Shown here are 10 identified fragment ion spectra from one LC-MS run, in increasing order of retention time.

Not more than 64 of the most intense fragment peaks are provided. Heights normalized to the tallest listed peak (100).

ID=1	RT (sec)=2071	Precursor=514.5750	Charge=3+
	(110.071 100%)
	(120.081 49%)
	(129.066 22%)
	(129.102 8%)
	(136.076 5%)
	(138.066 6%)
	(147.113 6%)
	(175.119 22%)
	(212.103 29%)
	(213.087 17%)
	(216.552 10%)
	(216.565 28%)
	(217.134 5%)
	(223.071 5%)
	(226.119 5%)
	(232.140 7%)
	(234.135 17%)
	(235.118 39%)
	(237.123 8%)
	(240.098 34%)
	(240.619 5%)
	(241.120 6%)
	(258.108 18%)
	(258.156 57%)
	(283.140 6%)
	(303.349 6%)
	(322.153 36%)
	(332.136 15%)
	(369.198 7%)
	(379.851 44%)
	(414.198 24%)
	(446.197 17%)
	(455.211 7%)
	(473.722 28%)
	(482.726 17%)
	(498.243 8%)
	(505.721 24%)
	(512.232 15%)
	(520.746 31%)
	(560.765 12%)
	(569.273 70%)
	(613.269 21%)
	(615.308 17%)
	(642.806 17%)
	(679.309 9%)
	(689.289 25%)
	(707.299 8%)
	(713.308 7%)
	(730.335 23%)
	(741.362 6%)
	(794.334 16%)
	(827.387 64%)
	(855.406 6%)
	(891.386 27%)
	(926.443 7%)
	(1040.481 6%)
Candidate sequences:
* EQFPNANKDEHGR | 99%
Matched intensity: 44%
Fragment ions:
mz,ion
175.119,y1
232.140,y2
369.198,y3
498.243,y4
613.269,y5
741.362,y6
855.406,y7
926.443,y8
1040.481,y9
520.746,y9++
569.273,y10++
379.851,y10+++
642.806,y11++
258.108,b2
240.619,y4-H2O++
455.211,y8-NH3++
512.232,y9-NH3++
560.765,y10-NH3++
240.098,b2-H2O
283.140,internal PNA
110.071,imm H
120.081,imm F

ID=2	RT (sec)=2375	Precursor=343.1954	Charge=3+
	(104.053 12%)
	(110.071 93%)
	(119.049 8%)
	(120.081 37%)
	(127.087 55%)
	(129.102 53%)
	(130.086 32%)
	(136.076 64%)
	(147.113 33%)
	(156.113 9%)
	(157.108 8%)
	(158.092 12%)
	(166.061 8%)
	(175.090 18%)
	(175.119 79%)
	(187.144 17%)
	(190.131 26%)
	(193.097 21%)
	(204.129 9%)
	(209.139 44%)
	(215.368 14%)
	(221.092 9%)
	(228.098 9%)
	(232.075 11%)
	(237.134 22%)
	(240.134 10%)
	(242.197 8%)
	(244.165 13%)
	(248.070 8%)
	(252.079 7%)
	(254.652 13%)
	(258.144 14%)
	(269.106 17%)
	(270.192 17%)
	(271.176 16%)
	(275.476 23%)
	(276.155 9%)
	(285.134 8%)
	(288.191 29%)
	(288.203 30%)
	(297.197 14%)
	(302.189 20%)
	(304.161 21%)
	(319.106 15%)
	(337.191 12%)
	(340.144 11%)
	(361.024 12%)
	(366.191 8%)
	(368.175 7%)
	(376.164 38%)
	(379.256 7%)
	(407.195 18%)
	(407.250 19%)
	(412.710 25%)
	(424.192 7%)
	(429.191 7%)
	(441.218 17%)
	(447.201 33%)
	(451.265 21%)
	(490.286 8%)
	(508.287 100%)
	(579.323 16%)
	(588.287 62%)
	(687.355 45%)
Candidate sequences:
* RLHTIMEK | 99%
Matched intensity: 29%
Fragment ions:
mz,ion
147.113,y1
276.155,y2
407.195,y3
270.192,b2
407.250,b3
204.129,b3++
254.652,b4++
129.102,y1-H2O
130.086,y1-NH3
258.144,y2-H2O
127.087,b2-NH3++
490.286,b4-H2O
302.189,b5-H2O++
242.197,a2
379.256,a3
337.191,precursor-H2O+++
104.053,imm M
110.071,imm H

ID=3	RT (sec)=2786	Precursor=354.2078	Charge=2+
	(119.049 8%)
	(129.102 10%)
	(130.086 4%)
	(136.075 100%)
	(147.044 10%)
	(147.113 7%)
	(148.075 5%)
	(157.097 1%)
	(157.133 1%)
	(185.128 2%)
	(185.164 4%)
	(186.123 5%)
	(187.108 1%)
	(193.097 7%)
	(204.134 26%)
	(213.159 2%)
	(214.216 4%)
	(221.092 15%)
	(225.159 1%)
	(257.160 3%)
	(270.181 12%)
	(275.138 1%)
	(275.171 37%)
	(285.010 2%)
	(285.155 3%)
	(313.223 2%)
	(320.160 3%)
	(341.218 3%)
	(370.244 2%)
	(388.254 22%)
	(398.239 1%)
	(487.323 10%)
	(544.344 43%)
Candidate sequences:
* YGVIAGK | 99%
Matched intensity: 90%
Fragment ions:
mz,ion
147.113,y1
204.134,y2
275.171,y3
388.254,y4
487.323,y5
544.344,y6
221.092,b2
320.160,b3
129.102,y1-H2O
130.086,y1-NH3
186.123,y2-H2O
187.108,y2-NH3
257.160,y3-H2O
370.244,y4-H2O
193.097,a2
157.097,internal GV
157.133,internal IA-CO
185.128,internal IA
185.164,internal VI-CO
213.159,internal VI
270.181,internal GVI
341.218,internal GVIA
136.075,imm Y

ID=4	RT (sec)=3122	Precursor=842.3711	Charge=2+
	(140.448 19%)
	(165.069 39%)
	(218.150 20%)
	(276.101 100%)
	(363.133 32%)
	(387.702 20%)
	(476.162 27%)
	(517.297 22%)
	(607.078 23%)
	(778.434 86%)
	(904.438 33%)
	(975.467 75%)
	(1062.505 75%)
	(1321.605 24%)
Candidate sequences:
* M(+15.99)QSMQSASDNAGELAK | 90%
Matched intensity: 69%
Fragment ions:
mz,ion
218.150,y2
517.297,y5
904.438,y9
975.467,y10
1062.505,y11
1321.605,y13
276.101,b2
363.133,b3
476.162,b4-H2O

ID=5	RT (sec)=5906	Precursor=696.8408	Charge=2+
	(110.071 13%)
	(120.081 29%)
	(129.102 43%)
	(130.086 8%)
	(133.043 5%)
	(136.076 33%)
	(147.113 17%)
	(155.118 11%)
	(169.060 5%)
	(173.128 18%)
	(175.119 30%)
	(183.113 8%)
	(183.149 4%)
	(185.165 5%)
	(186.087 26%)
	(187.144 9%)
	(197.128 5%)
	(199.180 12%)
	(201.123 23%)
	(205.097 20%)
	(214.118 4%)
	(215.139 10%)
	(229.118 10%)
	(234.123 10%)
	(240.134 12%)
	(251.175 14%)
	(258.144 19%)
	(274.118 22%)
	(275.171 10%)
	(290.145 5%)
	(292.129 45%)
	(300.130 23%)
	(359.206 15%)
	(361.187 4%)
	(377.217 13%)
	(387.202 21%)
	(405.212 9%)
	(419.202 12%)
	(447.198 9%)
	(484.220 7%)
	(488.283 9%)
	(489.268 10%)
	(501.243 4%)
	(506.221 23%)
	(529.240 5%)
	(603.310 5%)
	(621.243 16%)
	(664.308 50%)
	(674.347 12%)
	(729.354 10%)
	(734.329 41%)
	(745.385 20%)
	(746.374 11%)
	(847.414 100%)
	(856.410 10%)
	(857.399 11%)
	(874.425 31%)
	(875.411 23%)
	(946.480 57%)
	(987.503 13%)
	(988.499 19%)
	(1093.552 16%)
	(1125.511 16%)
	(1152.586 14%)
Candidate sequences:
* ANNFVIIDTDDR | 99%
Matched intensity: 37%
Fragment ions:
mz,ion
175.119,y1
290.145,y2
506.221,y4
621.243,y5
734.329,y6
847.414,y7
946.480,y8
1093.552,y9
186.087,b2
300.130,b3
447.198,b4
988.499,b9
169.060,b2-NH3
529.240,b5-NH3
419.202,a4
361.187,internal NFV
120.081,imm F

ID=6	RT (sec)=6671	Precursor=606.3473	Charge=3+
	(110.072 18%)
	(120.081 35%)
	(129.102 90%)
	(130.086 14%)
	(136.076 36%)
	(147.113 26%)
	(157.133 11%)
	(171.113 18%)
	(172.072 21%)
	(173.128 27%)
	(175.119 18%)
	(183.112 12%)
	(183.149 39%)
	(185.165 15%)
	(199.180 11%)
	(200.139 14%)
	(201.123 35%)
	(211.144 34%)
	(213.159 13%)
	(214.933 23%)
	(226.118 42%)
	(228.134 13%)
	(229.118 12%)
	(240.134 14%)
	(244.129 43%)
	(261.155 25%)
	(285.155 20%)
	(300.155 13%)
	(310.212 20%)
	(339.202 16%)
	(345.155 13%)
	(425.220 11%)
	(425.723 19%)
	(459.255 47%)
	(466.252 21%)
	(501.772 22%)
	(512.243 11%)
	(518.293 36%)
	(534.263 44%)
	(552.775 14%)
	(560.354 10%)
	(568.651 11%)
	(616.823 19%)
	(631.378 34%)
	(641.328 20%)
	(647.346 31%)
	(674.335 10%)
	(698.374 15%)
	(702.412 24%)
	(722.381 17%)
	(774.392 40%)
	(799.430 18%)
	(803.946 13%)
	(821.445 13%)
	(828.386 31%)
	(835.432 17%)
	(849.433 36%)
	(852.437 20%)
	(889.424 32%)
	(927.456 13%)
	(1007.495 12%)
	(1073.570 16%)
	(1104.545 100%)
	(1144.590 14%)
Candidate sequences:
* IPLVIHEQNAAIGSLNK | 98%
Matched intensity: 31%
Fragment ions:
mz,ion
147.113,y1
261.155,y2
518.293,y5
631.378,y6
702.412,y7
1144.590,y11
641.328,y12++
803.946,y15++
568.651,y16+++
211.144,b2
129.102,y1-H2O
130.086,y1-NH3
244.129,y2-NH3
183.149,a2
310.212,internal PLV
560.354,internal PLVIH
110.072,imm H

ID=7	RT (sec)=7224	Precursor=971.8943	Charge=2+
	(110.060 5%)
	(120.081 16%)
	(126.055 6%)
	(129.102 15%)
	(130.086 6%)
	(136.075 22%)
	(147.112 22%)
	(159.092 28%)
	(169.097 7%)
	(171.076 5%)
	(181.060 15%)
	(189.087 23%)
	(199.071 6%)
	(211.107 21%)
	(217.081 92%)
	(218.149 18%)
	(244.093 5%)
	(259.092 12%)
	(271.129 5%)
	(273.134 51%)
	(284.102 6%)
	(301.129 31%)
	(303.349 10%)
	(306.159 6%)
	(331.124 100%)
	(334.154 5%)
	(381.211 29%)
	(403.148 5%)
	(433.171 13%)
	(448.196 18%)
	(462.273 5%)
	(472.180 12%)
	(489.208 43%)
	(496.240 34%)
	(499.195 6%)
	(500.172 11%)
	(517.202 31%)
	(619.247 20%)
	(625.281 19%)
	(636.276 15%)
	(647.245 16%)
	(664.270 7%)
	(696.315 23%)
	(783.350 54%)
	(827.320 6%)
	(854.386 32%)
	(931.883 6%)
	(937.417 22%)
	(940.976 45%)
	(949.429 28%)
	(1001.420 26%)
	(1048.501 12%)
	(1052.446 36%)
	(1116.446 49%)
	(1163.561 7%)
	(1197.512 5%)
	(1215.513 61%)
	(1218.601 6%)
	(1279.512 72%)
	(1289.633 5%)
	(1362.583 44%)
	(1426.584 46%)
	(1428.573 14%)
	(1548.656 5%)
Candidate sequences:
* SENWFYDM(+15.99)ASAEDYAK | 99%
Matched intensity: 80%
Fragment ions:
mz,ion
147.112,y1
218.149,y2
381.211,y3
496.240,y4
625.281,y5
696.315,y6
783.350,y7
854.386,y8
1001.420,y9
1116.446,y10
1279.512,y11
1426.584,y12
217.081,b2
331.124,b3
517.202,b4
664.270,b5
129.102,y1-H2O
130.086,y1-NH3
937.417,y9-CH4SO
1052.446,y10-CH4SO
1215.513,y11-CH4SO
1362.583,y12-CH4SO
1548.656,y13-CH4SO
199.071,b2-H2O
499.195,b4-H2O
500.172,b4-NH3
647.245,b5-NH3
189.087,a2
489.208,a4
636.276,a5
244.093,internal EN
273.134,internal NW-CO
301.129,internal NW
306.159,internal WF-CO
334.154,internal WF
448.196,internal NWF
120.081,imm F
136.075,imm Y
159.092,imm W

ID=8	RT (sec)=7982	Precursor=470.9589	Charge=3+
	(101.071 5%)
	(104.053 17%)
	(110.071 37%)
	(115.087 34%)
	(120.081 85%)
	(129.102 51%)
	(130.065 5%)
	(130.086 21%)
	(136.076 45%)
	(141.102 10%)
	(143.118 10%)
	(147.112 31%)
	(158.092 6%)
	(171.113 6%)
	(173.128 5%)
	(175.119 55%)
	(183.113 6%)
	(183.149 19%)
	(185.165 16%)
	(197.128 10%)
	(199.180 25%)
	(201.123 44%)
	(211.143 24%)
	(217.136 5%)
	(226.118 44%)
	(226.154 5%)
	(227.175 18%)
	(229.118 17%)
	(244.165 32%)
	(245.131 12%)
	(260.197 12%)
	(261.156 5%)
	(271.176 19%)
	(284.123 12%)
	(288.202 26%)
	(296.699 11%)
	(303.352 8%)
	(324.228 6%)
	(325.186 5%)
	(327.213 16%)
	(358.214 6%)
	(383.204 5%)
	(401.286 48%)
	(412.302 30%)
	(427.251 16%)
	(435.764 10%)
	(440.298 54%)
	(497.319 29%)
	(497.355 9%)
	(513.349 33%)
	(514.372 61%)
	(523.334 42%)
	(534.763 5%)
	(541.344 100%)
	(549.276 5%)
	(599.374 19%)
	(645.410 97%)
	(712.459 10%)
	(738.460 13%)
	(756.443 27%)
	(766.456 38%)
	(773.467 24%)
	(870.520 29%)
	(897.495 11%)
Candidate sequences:
* RIGITPQMLILR | 99%
Matched intensity: 59%
Fragment ions:
mz,ion
175.119,y1
288.202,y2
401.286,y3
514.372,y4
645.410,y5
773.467,y6
870.520,y7
435.764,y7++
327.213,b3
440.298,b4
541.344,b5
271.176,b5++
766.456,b7
897.495,b8
158.092,y1-NH3
756.443,y6-NH3
427.251,y7-NH3++
523.334,b5-H2O
412.302,a4
513.349,a5
738.460,a7
143.118,internal IG-CO
171.113,internal IG
199.180,internal LI-CO
217.136,internal ML-CO
226.118,internal PQ
227.175,internal LI
245.131,internal ML
358.214,internal MLI
101.071,imm Q
104.053,imm M

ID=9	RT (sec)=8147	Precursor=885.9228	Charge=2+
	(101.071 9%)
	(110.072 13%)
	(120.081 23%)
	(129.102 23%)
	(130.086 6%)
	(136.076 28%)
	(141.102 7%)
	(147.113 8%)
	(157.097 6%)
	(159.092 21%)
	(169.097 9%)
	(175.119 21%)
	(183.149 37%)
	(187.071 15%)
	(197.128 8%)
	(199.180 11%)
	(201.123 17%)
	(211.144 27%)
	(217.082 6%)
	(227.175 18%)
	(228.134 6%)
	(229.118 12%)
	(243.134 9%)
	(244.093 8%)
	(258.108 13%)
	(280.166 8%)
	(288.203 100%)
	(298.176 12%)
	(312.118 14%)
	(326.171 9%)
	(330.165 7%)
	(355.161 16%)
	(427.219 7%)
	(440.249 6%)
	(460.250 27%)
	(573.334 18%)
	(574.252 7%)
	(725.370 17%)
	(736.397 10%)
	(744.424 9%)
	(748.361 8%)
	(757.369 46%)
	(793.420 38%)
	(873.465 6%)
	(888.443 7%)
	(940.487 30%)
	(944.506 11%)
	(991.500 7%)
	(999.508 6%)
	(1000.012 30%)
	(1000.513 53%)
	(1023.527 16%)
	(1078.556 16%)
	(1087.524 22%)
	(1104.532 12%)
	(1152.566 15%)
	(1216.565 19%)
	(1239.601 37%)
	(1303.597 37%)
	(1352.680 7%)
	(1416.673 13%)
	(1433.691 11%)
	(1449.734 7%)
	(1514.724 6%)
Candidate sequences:
* ADAPLSEM(+15.99)FGYIGDLR | 99%
Matched intensity: 68%
Fragment ions:
mz,ion
175.119,y1
288.203,y2
460.250,y4
573.334,y5
736.397,y6
793.420,y7
940.487,y8
1087.524,y9
1216.565,y10
1303.597,y11
1416.673,y12
757.369,y13++
187.071,b2
258.108,b3
355.161,b4
1023.527,y9-CH4SO
1152.566,y10-CH4SO
1239.601,y11-CH4SO
1352.680,y12-CH4SO
1449.734,y13-CH4SO
725.370,y13-CH4SO++
748.361,y13-H2O++
141.102,internal AP-CO
169.097,internal AP
183.149,internal PL-CO
201.123,internal LS
211.144,internal PL
217.082,internal SE
229.118,internal DL
280.166,internal PLS-H2O
298.176,internal PLS
330.165,internal LSE
427.219,internal PLSE
574.252,internal PLSEM(+15.99)
120.081,imm F
136.076,imm Y

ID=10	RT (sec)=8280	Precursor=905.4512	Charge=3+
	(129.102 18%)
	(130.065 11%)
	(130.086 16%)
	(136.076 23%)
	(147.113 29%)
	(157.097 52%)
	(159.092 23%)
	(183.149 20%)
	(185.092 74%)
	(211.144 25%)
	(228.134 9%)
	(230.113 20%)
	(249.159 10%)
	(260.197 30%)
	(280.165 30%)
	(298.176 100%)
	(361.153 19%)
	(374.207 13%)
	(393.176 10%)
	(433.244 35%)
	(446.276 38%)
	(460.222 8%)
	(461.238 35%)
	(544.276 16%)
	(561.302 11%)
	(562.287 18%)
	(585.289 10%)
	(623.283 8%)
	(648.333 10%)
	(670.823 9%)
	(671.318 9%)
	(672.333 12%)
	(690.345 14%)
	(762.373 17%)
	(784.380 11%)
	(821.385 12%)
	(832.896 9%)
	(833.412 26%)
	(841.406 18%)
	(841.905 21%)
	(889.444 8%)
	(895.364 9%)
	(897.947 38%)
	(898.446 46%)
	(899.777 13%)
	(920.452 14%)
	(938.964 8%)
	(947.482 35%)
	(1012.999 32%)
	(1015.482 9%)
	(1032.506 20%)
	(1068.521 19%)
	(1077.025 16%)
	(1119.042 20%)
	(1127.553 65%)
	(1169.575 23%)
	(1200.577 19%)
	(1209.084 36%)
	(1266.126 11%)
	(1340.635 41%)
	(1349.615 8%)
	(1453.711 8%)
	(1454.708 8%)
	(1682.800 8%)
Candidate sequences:
* SPLYTQMVLNNVGQYAATPGSDFLK | 99%
Matched intensity: 81%
Fragment ions:
mz,ion
147.113,y1
260.197,y2
1169.575,y11
585.289,y11++
1453.711,y14
784.380,y15++
841.406,y16++
897.947,y17++
947.482,y18++
1012.999,y19++
1077.025,y20++
1127.553,y21++
1209.084,y22++
185.092,b2
298.176,b3
461.238,b4
562.287,b5
690.345,b6
821.385,b7
920.452,b8
129.102,y1-H2O
130.086,y1-NH3
648.333,y6-H2O
832.896,y16-NH3++
889.444,y17-NH3++
938.964,y18-NH3++
1068.521,y20-NH3++
1119.042,y21-NH3++
1200.577,y22-NH3++
280.165,b3-H2O
544.276,b5-H2O
672.333,b6-H2O
157.097,a2
433.244,a4
899.777,precursor-NH3+++
183.149,internal PL-CO
211.144,internal PL
228.134,internal LN
230.113,internal TQ
361.153,internal TQM
374.207,internal PLY
393.176,internal YTQ
460.222,internal TQMV
136.076,imm Y
841.905,y16++ M+1
898.446,y17++ M+1
1454.708,y14 M+1

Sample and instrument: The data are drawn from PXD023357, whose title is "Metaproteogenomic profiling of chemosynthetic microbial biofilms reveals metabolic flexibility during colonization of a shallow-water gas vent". Proteins extracted in Laemmli buffer with DTT, sonication, 95 °C, then urea; SDS-PAGE in-gel tryptic digest; label-free nanoLC-MS/MS on C18 with Q Exactive HF, data-dependent top-20 HCD; X!Tandem search against metagenomes. Proteins were subjected to digestion with trypsin.